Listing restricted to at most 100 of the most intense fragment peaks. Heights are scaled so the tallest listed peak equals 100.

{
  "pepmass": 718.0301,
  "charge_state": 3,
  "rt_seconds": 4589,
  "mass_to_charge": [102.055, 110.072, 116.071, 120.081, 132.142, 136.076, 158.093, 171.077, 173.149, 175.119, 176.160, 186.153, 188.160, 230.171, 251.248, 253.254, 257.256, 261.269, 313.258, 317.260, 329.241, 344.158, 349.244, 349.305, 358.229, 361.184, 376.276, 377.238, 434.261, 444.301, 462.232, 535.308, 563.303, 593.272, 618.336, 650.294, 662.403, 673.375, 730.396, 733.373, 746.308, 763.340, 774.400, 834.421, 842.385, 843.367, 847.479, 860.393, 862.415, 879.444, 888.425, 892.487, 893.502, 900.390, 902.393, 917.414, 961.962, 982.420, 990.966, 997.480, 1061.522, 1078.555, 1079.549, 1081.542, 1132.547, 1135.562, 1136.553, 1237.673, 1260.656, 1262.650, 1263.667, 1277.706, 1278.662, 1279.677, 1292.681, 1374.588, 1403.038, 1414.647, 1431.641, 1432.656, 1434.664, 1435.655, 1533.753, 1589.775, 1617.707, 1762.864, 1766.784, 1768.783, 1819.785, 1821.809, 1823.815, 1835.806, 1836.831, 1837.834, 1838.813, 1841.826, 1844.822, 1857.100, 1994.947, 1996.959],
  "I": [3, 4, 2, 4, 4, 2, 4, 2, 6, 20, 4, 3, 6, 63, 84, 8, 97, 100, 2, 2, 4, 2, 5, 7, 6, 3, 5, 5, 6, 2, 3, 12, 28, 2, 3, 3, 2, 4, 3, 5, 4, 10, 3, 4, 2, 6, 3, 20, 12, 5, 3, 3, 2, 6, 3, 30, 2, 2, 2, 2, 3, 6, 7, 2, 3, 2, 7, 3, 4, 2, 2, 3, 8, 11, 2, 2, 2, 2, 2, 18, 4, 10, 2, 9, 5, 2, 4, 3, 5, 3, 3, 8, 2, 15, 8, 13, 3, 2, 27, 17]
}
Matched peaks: none
Candidate: no reliable match
Neutral mass: 2151.068 Da

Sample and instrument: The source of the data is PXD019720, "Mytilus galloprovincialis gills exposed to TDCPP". The biological source of the sample is Mytilus galloprovincialis. Conditions of this sample: run type: fraction series; material: gills; mixed conditions: control, solvent control (acetone) and TDCPP 10 µg/L at 7 and 28 days; extract: high pH reversed-phase peptide fraction; fraction: fraction 4. The proteins underwent trypsin digestion. Spectrometer: LTQ Orbitrap Elite.